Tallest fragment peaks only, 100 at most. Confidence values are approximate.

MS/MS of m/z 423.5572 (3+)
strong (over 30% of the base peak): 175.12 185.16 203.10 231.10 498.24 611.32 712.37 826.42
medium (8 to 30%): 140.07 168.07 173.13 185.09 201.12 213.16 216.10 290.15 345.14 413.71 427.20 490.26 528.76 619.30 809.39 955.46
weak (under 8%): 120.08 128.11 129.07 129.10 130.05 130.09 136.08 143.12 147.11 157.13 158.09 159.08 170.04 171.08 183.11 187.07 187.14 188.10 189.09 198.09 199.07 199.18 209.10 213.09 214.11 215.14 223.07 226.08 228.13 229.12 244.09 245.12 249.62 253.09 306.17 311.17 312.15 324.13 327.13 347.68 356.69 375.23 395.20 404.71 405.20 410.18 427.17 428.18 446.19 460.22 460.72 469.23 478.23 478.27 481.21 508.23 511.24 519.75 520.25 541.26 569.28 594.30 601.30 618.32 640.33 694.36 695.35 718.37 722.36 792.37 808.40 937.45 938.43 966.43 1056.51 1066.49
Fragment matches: 175.12 y1, 290.15 y2, 427.20 y3, 214.11 y3++, 498.24 y4, 249.62 y4++, 611.32 y5, 306.17 y5++, 712.37 y6, 356.69 y6++, 826.42 y7, 413.71 y7++, 955.46 y8, 478.23 y8++, 1056.51 y9, 528.76 y9++, 213.16 b2, 490.26 b9++, 158.09 y1-NH3, 410.18 y3-NH3, 481.21 y4-NH3, 594.30 y5-NH3, 694.36 y6-H2O, 347.68 y6-H2O++, 808.40 y7-H2O, 809.39 y7-NH3, 404.71 y7-H2O++, 405.20 y7-NH3++, 937.45 y8-H2O, 938.43 y8-NH3, 469.23 y8-H2O++, 519.75 y9-H2O++, 520.25 y9-NH3++, 569.28 y10-H2O++, 640.33 b6-H2O, 185.16 a2, 173.13 int(VT-CO), 183.11 int(VT-H2O), 187.14 int(TL-CO), 188.10 int(NT-CO), 198.09 int(NT-H2O), 201.12 int(VT), 203.10 int(TE-CO), 209.10 int(AH), 213.09 int(TE-H2O), 215.14 int(TL), 216.10 int(NT), 226.08 int(EN-H2O), 231.10 int(TE), 244.09 int(EN), 253.09 int(HD), 324.13 int(AHD), 327.13 int(TEN-H2O), 345.14 int(TEN), 446.19 int(TENT)
Best hit: LVTENTLAHDR
Reliability: 99%
Formula: C53H89N17O19; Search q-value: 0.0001; Protein match: Uncharacterized protein (Mp_1g21380, A0AAF6ASM7); Location: 504-514; Protein's organism: Marchantia polymorpha; Precursor neutral mass: 1267.650 Da; Residues whose order the peaks leave open: L1-V2

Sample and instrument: Sample species: Marchantia polymorpha. Cleaved with trypsin. Fragmentation was carried out by HCD, with Orbitrap Exploris 480 as the instrument.